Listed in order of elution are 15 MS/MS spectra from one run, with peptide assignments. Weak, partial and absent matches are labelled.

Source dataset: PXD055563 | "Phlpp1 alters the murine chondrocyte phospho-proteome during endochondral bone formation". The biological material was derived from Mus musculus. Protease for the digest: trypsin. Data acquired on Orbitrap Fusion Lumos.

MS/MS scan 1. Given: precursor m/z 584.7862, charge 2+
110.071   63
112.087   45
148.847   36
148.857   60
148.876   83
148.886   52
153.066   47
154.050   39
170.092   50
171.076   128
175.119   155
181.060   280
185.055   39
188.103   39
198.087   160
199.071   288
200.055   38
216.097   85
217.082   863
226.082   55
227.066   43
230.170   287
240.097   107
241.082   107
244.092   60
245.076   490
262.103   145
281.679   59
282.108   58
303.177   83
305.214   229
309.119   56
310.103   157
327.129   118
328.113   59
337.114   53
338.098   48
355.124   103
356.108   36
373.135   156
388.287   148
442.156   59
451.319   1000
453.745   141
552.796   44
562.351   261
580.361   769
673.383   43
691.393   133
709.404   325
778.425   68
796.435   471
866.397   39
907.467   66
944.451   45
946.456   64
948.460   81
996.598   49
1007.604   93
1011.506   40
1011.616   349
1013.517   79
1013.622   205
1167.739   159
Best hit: DEQSEEK(tmtpro)
Reliability: almost certain
Mass error: -0.1 ppm
Matched intensity: 56%
Bonds covered: 5 of 6
Peak identities:
- y1, 451.319
- y2, 580.361
- y3, 709.404
- y4, 796.435
- b2, 245.076
- b3, 373.135
- y2-H2O, 562.351
- y3-H2O, 691.393
- y4-H2O, 778.425
- y5-NH3, 907.467
- y5-H2O 2+, 453.745
- b2-H2O, 227.066
- b3-H2O, 355.124
- b3-NH3, 356.108
- b4-H2O, 442.156
- a2, 217.082
- QS-CO internal, 188.103
- QS-H2O internal, 198.087
- QS internal, 216.097
- cleaved tag, 305.214

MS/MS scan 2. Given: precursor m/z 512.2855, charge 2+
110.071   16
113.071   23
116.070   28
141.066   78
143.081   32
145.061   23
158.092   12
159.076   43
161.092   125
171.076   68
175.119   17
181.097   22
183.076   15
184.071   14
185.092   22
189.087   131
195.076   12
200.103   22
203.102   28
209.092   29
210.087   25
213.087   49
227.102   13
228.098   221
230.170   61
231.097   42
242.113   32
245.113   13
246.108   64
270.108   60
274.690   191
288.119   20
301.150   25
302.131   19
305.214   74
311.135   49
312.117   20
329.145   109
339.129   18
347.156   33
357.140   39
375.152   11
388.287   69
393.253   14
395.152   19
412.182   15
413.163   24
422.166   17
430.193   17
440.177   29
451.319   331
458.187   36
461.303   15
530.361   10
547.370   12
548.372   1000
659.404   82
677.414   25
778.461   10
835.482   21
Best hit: TSGTEPK(tmtpro)
Reliability: almost certain
Mass error: -0.4 ppm
Matched intensity: 74%
Bonds covered: 5 of 6
Peak identities:
- y1, 451.319
- y2, 548.372
- y3, 677.414
- y4, 778.461
- y5, 835.482
- b2, 189.087
- b3, 246.108
- b4, 347.156
- y2-H2O, 530.361
- y3-H2O, 659.404
- b2-H2O, 171.076
- b3-H2O, 228.098
- b4-H2O, 329.145
- b5-H2O, 458.187
- a2, 161.092
- GT-H2O internal, 141.066
- SG internal, 145.061
- GT internal, 159.076
- TE-CO internal, 203.102
- EP-H2O internal, 209.092
- TE-H2O internal, 213.087
- EP internal, 227.102
- TE internal, 231.097
- GTE-H2O internal, 270.108
- GTE internal, 288.119
- SGTE internal, 375.152
- cleaved tag, 305.214

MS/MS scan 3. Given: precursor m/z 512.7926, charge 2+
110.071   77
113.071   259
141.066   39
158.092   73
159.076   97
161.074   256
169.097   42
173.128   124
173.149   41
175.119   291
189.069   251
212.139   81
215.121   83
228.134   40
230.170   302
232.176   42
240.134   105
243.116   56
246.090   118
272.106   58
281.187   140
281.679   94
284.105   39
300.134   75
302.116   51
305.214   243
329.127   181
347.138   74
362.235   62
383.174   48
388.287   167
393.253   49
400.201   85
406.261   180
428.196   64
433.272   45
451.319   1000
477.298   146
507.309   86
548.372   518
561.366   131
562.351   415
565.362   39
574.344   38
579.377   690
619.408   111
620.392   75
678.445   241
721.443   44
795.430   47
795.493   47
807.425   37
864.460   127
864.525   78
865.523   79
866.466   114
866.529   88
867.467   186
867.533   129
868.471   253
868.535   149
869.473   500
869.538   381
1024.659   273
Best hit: GMGTVQK(tmtpro)
Reliability: almost certain
Mass error: -0.1 ppm
Matched intensity: 36%
Bonds covered: 5 of 6
Peak identities:
- y1, 451.319
- y2, 579.377
- y3, 678.445
- b2, 189.069
- b3, 246.090
- b4, 347.138
- y2-H2O, 561.366
- y2-NH3, 562.351
- b4-H2O, 329.127
- b5-H2O, 428.196
- a2, 161.074
- cleaved tag, 305.214

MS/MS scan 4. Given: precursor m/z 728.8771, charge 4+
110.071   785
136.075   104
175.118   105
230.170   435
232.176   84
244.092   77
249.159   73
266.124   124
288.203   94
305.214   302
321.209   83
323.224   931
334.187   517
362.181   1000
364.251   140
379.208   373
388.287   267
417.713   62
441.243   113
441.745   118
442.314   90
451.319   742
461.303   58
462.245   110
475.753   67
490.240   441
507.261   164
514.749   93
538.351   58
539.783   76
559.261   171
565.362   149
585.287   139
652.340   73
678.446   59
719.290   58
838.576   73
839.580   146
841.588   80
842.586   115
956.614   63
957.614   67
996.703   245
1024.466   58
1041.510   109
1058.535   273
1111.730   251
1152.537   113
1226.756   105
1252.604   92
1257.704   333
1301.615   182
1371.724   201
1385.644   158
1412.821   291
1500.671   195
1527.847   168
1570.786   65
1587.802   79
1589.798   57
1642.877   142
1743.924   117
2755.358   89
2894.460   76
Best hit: (tmtpro)-Q(-nh3)LHQSC(cam)QTDDGEDDLK(tmtpro)K(tmtpro)
Reliability: less likely
Next best: (tmtpro)-QLHQ(-nh3)SC(cam)QTDDGEDDLK(tmtpro)K(tmtpro) (less likely); (tmtpro)-QLHQSC(cam)Q(-nh3)TDDGEDDLK(tmtpro)K(tmtpro) (less likely)
Same sequence; the site is what is uncertain.
Peak identities for the leading candidate:
- y1, 451.319
- y2 2+, 442.314
- y3, 996.703
- y4, 1111.730
- y5, 1226.756
- y7, 1412.821
- y8, 1527.847
- y9, 1642.877
- y10, 1743.924
- b5 2+, 441.243
- b6, 1041.510
- b7 2+, 585.287
- b9, 1385.644
- b10, 1500.671
- b7-NH3, 1152.537
- b8-H2O, 1252.604
- LHQ internal, 379.208
- immonium H, 110.071
- cleaved tag, 305.214
- b5 2+ isotope, 441.745

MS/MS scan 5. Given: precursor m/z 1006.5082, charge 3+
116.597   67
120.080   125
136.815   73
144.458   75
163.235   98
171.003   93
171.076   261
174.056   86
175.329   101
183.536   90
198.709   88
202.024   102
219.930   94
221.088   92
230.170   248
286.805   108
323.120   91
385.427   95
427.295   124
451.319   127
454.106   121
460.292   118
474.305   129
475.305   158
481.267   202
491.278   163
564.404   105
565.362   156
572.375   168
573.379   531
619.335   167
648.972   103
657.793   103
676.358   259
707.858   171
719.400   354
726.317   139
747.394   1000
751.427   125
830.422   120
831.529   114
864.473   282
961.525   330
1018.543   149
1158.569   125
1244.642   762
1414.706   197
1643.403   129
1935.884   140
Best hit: (tmtpro)-GEQGAP(ox)GPSGFQGLP(ox)GP(ox)P(ox)GPP(ox)GEGGK(tmtpro)
Reliability: more likely than not
Peak identities:
- y1, 451.319
- y3, 565.362
- y5, 751.427
- y6, 864.473
- y7, 961.525
- y7 2+, 481.267
- y8, 1018.543
- y10, 1244.642
- y12, 1414.706
- y12 2+, 707.858
- b2, 491.278
- b3, 619.335
- b4, 676.358
- b5, 747.394
- b10, 1158.569
- a5, 719.400
- P(ox)G internal, 171.076
- immonium F, 120.080

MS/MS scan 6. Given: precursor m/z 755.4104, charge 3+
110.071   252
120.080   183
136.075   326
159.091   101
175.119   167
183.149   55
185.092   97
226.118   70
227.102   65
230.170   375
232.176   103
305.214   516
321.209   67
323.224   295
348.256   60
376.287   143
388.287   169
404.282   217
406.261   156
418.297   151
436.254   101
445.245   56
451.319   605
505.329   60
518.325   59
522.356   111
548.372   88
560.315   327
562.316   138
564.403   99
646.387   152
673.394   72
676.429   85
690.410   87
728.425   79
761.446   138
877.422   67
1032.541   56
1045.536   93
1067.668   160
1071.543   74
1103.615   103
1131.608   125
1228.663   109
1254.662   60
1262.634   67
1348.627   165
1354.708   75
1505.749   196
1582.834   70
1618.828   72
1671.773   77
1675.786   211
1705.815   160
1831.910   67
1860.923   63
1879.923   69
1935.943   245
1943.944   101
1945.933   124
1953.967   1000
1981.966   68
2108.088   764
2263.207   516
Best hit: (tmtpro)-VNQIGSVTESLQAC(cam)K(tmtpro) with a sodium ion in place of a proton (+21.982 Da) (unlocalised)
Reliability: about even
Next best: (tmtpro)-VNQIGSVTESIQAC(cam)K(tmtpro) with a sodium ion in place of a proton (+21.982 Da) (unlocalised) (less likely)
Leucine and isoleucine cannot be told apart here.
Peak identities for the leading candidate:
- y1, 451.319
- y8, 1262.634
- y11, 1505.749
- y12, 1618.828
- y14, 1860.923
- b1, 404.282
- b2, 518.325
- b3, 646.387
- b9, 1254.662
- b12, 1582.834
- a1, 376.287
- cleaved tag, 305.214

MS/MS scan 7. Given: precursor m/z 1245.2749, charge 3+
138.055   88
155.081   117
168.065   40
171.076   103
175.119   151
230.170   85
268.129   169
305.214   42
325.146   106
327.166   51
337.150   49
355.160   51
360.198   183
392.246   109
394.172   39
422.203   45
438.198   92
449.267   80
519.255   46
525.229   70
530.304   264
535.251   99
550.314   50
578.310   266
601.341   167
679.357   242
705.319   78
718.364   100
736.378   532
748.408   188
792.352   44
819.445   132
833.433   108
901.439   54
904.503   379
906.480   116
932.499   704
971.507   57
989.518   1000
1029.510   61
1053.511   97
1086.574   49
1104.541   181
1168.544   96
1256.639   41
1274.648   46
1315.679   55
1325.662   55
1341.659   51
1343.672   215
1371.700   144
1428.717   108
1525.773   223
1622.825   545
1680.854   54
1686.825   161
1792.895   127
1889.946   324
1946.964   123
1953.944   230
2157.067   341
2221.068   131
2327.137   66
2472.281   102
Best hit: (tmtpro)-SGETGPVGPP(ox)GSP(ox)GPP(ox)GPP(ox)GPPGPGIDM(ox)SAFAGLGQR
Reliability: about even
Next best: (tmtpro)-SGETGPVGPP(ox)GSP(ox)GPPGPP(ox)GPPGP(ox)GIDM(ox)SAFAGLGQR (less likely)
Same sequence; the site is what is uncertain.
Peak identities for the leading candidate:
- y1, 175.119
- y3, 360.198
- y5, 530.304
- y6, 601.341
- y7, 748.408
- y8, 819.445
- y9, 906.480
- y10, 1053.511
- y11, 1168.544
- y17, 1686.825
- y20, 1953.944
- y23, 2221.068
- b1, 392.246
- b2, 449.267
- b3, 578.310
- b4, 679.357
- b5, 736.378
- b6, 833.433
- b7, 932.499
- b8, 989.518
- b9, 1086.574
- b11, 1256.639
- b12, 1343.672
- y11-CH4SO, 1104.541
- y13-CH4SO, 1274.648
- y14-CH4SO, 1371.700
- y15-CH4SO, 1428.717
- y16-CH4SO, 1525.773
- y17-CH4SO, 1622.825
- y19-CH4SO, 1792.895
- y20-CH4SO, 1889.946
- y21-CH4SO, 1946.964
- y23-CH4SO, 2157.067
- y25-CH4SO, 2327.137
- b8-H2O, 971.507
- b12-H2O, 1325.662
- a3, 550.314
- a7, 904.503
- a12, 1315.679
- GP internal, 155.081
- P(ox)G internal, 171.076
- GPP(ox) internal, 268.129
- PP(ox)GS internal, 355.160
- P(ox)GPPG internal, 422.203
- P(ox)GPP(ox)G internal, 438.198
- PP(ox)GPPG internal, 519.255
- PP(ox)GSP(ox)G internal, 525.229
- P(ox)GPP(ox)GP internal, 535.251
- cleaved tag, 305.214

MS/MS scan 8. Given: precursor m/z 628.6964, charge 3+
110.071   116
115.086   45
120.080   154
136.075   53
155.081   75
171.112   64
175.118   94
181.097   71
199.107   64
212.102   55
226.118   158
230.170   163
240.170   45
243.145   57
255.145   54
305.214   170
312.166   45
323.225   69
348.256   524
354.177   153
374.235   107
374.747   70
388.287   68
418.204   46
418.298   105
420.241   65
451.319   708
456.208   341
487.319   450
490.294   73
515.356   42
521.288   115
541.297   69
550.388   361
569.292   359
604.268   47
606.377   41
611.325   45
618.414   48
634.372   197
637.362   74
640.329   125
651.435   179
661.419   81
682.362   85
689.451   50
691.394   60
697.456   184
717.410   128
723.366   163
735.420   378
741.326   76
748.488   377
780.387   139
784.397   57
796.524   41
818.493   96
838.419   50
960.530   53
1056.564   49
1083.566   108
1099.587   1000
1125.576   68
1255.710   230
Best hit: (tmtpro)-C(triox)LATGPGIAPTVK(tmtpro)
Reliability: highly likely
Mass error: -0.5 ppm
Matched intensity: 33%
Bonds covered: 7 of 12
Peak identities:
- y1, 451.319
- y2, 550.388
- y3, 651.435
- y4, 748.488
- y4 2+, 374.747
- b1, 456.208
- b2, 569.292
- b3, 640.329
- b4-H2O, 723.366
- b5-H2O, 780.387
- a2, 541.297
- GPG internal, 212.102
- cleaved tag, 305.214

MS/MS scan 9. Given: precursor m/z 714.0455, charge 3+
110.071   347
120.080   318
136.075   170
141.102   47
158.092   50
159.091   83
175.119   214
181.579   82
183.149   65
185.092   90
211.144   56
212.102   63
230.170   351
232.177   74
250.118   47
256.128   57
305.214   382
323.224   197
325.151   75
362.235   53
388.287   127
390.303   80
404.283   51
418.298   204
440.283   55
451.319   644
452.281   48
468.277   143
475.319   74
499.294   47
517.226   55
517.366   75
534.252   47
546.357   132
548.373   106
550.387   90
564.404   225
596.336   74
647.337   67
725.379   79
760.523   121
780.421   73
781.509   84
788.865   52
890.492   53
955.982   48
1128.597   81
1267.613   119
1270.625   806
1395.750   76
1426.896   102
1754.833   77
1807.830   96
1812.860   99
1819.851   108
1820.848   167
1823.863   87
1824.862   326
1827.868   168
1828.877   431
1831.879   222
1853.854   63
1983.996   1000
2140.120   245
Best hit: (tmtpro)-YQEC(cam)EALVEQLK(tmtpro) plus a sodium ion in place of a proton (+21.982 Da), site not determined
Reliability: about even
Peak identities:
- y1, 451.319
- y2, 564.404
- b1, 468.277
- b2, 596.336
- b3, 725.379
- a1, 440.283
- precursor, 2140.120
- immonium Y, 136.075
- cleaved tag, 305.214

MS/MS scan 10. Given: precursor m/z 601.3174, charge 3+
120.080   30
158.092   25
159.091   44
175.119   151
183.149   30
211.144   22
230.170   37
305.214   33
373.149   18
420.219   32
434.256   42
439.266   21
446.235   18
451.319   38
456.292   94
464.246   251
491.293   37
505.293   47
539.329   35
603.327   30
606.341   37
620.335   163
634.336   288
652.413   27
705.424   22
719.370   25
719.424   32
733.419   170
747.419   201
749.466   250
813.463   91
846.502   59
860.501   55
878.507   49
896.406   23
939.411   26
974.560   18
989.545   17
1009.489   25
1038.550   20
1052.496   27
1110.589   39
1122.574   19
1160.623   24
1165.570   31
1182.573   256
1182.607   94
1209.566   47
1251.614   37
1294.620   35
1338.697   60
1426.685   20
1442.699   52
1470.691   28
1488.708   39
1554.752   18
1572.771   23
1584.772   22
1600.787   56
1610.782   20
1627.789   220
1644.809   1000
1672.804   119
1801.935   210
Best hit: (tmtpro)-WELLQQVDTSTR and a sodium ion in place of a proton (+21.982 Da), position not fixed by the fragments
Reliability: highly likely
Peak identities:
- y1, 175.119
- y4, 464.246
- y10, 1182.607
- b1, 491.293
- b2, 620.335
- b3, 733.419
- b4, 846.502
- b5, 974.560
- b8, 1338.697
- y1-NH3, 158.092
- y4-H2O, 446.235
- y8-NH3, 939.411
- y9-NH3, 1052.496
- y10-NH3, 1165.570
- y11-NH3, 1294.620
- a3, 705.424
- precursor, 1801.935
- immonium W, 159.091
- cleaved tag, 305.214

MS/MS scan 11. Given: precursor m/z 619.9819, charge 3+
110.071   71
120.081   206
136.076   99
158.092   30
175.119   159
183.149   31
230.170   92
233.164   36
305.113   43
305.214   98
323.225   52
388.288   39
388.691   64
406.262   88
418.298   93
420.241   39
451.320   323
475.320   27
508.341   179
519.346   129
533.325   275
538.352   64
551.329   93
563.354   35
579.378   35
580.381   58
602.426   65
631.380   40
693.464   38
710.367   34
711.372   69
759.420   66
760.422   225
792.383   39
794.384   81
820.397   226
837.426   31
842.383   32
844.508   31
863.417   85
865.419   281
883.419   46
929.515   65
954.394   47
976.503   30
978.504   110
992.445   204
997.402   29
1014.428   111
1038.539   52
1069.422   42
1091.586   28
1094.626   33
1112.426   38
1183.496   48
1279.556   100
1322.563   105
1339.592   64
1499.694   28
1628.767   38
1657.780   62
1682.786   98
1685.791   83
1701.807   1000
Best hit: (tmtpro)-TIPIDGDFFSYTR with a sodium ion in place of a proton (+21.982 Da); the site is not settled
Reliability: about even
Peak identities:
- y1, 175.119
- y6, 820.397
- y8, 992.445
- y11, 1339.592
- b1, 406.262
- b2, 519.346
- b7, 1038.539
- y1-NH3, 158.092
- y9-NH3, 1112.426
- y11-NH3, 1322.563
- immonium F, 120.081
- immonium Y, 136.076
- cleaved tag, 305.214

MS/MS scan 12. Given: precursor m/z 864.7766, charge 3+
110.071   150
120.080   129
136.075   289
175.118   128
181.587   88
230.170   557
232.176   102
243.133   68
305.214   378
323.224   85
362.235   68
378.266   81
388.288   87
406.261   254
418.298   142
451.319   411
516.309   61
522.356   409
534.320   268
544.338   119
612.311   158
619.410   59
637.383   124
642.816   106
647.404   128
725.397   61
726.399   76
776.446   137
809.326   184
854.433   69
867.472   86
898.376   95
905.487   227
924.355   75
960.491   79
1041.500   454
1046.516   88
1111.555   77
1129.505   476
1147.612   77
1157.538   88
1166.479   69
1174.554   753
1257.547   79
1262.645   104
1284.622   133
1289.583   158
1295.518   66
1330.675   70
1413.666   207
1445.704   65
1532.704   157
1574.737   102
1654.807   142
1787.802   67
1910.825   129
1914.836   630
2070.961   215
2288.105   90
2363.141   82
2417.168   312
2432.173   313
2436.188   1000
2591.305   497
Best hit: (tmtpro)-TQLEELEDELQATEDAK(tmtpro) with a sodium ion in place of a proton (+21.982 Da); the site is not settled
Reliability: highly likely
Peak identities:
- y1, 451.319
- y2, 522.356
- y3, 637.383
- y5, 867.472
- y9, 1330.675
- y10, 1445.704
- y11, 1574.737
- b1, 406.261
- b2, 534.320
- b3, 647.404
- b4, 776.446
- b5, 905.487
- b7, 1147.612
- b8, 1262.645
- b9, 1413.666
- b11, 1654.807
- b15, 2070.961
- b2-H2O, 516.309
- a1, 378.266
- a3, 619.410
- cleaved tag, 305.214

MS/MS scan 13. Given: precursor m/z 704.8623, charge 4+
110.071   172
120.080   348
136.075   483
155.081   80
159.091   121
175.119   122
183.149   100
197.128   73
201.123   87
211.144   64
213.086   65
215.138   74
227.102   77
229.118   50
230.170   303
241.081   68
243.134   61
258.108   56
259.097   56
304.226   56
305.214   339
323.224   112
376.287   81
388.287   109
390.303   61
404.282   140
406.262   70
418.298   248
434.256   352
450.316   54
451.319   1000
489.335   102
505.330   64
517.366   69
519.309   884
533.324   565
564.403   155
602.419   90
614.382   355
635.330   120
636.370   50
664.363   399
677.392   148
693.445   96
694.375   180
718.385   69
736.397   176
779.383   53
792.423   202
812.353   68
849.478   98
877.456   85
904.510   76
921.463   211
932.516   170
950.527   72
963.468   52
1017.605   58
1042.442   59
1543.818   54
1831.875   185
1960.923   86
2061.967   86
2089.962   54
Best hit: (tmtpro)-EVMQEVAQLSQFDEELYK(tmtpro) and a sodium ion in place of a proton (+21.982 Da), position not fixed by the fragments
Reliability: highly likely
Peak identities:
- y1, 451.319
- y2, 614.382
- b1, 434.256
- b2, 533.324
- b3, 664.363
- b4, 792.423
- b5, 921.463
- b13, 1831.875
- b14, 1960.923
- b15, 2089.962
- a1, 406.262
- a2, 505.330
- a3, 636.370
- a15, 2061.967
- LS internal, 201.123
- EL-CO internal, 215.138
- EV internal, 229.118
- EL internal, 243.134
- QE internal, 258.108
- immonium F, 120.080
- immonium Y, 136.075
- cleaved tag, 305.214

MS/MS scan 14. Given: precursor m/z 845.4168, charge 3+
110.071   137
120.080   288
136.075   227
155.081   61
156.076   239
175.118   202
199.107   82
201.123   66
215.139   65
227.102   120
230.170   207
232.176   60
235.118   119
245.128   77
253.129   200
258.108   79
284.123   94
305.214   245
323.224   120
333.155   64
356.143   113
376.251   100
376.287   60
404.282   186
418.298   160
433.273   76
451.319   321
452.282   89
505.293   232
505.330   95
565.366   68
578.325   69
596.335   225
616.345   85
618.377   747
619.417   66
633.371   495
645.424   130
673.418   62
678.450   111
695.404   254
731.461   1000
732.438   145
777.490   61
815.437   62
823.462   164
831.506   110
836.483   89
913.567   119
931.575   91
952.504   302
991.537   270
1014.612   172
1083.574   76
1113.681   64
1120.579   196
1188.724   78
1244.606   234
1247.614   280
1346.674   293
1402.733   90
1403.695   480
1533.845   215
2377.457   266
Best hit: (tmtpro)-FGSVQEYEAC(cam)FGQFILTPH
Reliability: highly likely
Mass error: +0.5 ppm
Matched intensity: 25%
Bonds covered: 8 of 18
Peak identities:
- y1, 156.076
- y2, 253.129
- b1, 452.282
- b3, 596.335
- b4, 695.404
- b5, 823.462
- b6, 952.504
- b8, 1244.606
- y2-H2O, 235.118
- b3-H2O, 578.325
- FGQ internal, 333.155
- immonium H, 110.071
- immonium F, 120.080
- immonium Y, 136.075
- cleaved tag, 305.214

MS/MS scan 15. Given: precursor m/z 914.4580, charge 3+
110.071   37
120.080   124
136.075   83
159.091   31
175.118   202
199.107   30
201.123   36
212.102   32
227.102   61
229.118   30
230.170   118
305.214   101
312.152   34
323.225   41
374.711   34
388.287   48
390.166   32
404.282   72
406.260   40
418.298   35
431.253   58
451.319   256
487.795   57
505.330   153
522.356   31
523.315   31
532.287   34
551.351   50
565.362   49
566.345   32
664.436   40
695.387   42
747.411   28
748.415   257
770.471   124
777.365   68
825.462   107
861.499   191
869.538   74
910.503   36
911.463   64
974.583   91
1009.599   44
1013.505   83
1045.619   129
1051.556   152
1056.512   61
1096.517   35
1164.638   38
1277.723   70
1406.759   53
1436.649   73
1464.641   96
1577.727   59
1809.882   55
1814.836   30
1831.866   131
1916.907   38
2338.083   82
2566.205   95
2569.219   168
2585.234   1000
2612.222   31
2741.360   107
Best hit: (tmtpro)-VFIMDNC(cam)EELIPEYLNFIR with a sodium ion in place of a proton (+21.982 Da); the site is not settled
Reliability: highly likely
Peak identities:
- y1, 175.118
- y6, 825.462
- y8, 1051.556
- y9, 1164.638
- y10, 1277.723
- y11, 1406.759
- y14, 1831.866
- y18, 2338.083
- b1, 404.282
- b2, 551.351
- b3, 664.436
- b5, 910.503
- b9, 1464.641
- b10, 1577.727
- b13, 1916.907
- y4-NH3, 532.287
- y14-NH3, 1814.836
- a9, 1436.649
- precursor, 2741.360
- PEY internal, 390.166
- immonium F, 120.080
- immonium Y, 136.075
- cleaved tag, 305.214